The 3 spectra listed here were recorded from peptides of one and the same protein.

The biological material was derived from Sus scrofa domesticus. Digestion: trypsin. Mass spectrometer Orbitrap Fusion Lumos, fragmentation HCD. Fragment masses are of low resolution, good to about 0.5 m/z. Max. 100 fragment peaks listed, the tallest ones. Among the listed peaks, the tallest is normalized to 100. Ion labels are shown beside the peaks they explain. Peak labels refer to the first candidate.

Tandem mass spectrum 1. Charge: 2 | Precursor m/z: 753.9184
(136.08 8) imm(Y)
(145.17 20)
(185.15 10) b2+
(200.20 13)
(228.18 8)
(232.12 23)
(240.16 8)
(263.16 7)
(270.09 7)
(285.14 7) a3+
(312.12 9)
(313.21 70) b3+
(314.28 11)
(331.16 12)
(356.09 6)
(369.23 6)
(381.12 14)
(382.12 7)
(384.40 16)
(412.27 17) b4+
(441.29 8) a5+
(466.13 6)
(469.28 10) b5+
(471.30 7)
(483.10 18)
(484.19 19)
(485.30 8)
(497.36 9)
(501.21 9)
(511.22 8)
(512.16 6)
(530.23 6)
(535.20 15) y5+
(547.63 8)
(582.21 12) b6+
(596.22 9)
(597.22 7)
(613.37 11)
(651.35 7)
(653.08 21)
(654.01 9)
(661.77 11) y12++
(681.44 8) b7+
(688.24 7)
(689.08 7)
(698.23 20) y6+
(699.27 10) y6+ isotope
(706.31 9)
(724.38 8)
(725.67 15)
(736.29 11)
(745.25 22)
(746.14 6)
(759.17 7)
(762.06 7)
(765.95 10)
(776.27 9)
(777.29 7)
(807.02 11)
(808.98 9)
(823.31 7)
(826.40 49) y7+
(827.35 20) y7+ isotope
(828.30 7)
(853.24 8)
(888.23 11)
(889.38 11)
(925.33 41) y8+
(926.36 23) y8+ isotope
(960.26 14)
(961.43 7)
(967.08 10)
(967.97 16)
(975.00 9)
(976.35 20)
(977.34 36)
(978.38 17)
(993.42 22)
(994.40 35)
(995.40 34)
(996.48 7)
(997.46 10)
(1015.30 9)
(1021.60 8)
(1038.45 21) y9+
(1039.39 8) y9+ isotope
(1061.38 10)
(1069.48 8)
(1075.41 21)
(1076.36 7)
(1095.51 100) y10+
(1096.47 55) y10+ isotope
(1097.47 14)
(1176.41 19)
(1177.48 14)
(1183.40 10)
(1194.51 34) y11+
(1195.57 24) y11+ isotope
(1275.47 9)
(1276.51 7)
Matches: {"LAQVGLVQYSSSVR": "99%"}

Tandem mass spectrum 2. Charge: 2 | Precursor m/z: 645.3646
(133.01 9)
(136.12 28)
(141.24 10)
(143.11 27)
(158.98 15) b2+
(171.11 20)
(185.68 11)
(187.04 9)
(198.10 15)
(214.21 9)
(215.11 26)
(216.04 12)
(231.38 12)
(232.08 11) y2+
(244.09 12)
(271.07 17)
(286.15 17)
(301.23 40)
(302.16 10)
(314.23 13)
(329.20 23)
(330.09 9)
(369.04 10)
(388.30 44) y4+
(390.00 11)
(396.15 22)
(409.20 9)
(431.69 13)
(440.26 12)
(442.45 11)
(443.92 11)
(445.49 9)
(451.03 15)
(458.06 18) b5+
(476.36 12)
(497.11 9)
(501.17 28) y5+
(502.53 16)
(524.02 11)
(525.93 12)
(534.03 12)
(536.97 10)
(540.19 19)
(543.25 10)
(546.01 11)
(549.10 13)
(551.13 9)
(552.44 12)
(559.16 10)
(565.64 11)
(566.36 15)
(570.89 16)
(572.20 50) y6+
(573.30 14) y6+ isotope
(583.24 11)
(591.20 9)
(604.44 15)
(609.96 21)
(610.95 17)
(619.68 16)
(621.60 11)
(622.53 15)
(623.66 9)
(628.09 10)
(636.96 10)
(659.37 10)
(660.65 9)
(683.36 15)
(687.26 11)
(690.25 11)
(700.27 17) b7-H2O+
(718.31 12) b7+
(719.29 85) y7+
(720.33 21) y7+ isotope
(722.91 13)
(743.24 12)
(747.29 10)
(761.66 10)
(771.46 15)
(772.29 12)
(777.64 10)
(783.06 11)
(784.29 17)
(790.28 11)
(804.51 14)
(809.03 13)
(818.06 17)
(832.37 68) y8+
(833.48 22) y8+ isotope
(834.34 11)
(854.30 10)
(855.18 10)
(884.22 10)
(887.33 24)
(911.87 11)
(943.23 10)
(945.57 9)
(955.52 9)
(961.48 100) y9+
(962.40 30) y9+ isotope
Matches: {"ASGIELFAIGVGR": "99%"}

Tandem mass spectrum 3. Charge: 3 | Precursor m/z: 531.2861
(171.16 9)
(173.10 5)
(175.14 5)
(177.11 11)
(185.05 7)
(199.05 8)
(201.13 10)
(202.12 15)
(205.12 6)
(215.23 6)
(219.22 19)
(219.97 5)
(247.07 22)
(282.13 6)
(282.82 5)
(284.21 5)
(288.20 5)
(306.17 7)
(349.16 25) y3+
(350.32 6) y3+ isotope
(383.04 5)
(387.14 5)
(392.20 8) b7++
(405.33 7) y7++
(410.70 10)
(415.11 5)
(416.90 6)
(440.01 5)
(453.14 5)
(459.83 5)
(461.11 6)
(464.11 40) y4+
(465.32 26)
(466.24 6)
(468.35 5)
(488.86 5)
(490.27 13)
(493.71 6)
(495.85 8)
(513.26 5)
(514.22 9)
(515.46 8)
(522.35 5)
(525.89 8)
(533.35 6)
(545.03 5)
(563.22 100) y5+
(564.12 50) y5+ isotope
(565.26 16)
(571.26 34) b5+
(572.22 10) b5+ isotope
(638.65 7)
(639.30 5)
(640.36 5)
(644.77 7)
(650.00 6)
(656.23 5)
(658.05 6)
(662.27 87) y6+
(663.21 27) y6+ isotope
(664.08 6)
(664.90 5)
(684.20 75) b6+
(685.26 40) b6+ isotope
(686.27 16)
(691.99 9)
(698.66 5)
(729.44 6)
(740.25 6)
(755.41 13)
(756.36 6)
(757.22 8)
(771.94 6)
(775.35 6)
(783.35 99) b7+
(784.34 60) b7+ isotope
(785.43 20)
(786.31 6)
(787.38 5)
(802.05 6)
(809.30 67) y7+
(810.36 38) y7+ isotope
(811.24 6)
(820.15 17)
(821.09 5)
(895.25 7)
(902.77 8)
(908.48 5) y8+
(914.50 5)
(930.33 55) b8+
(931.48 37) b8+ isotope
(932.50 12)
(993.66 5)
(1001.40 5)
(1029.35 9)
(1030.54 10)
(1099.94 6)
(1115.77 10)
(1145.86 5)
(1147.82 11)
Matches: {"TRPTDLVFVVDSSR": "99%"}

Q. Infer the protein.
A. Matrilin-1 (MATN1, A0A4X1SK61).

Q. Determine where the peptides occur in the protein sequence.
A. TRPTDLVFVVDSSR (37-50), ASGIELFAIGVGR (170-182), LAQVGLVQYSSSVR (311-324).

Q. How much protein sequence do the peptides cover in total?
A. 8% coverage, from 41 of 496 residues.